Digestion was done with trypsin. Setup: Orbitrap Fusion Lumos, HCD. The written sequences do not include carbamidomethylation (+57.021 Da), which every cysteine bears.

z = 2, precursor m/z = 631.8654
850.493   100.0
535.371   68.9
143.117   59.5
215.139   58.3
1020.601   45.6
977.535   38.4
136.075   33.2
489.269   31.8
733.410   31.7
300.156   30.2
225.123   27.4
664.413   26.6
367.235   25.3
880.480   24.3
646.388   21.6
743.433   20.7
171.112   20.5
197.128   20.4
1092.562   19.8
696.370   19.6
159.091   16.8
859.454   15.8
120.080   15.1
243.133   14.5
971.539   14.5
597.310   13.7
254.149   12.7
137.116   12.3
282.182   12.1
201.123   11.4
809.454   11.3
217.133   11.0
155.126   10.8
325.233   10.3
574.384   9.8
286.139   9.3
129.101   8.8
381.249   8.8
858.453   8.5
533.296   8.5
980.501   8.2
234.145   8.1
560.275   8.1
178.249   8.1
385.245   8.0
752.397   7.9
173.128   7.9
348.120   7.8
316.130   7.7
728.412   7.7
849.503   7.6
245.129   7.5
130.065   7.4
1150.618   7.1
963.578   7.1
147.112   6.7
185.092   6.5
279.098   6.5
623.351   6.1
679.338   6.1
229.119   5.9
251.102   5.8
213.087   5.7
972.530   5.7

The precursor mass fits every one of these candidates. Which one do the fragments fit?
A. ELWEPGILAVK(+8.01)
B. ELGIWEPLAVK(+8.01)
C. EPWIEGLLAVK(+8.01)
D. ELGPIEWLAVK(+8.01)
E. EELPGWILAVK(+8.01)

B
Totals of matched b and y ions: 4 for A, 9 for B, 2 for C, 6 for D and 2 for E.

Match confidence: 99%
Annotated peaks: 155.126 is y(1) | 325.233 is y(3) | 535.371 is y(5) | 664.413 is y(6) | 850.493 is y(7) | 963.578 is y(8) | 1020.601 is y(9) | 243.133 is b(2) | 300.156 is b(3) | 137.116 is y(1)-H2O | 225.123 is b(2)-H2O | 215.139 is a(2) | 623.351 is parent-NH3(2+) | 282.182 is int(PLA) | 381.249 is int(PLAV) | 159.091 is immonium W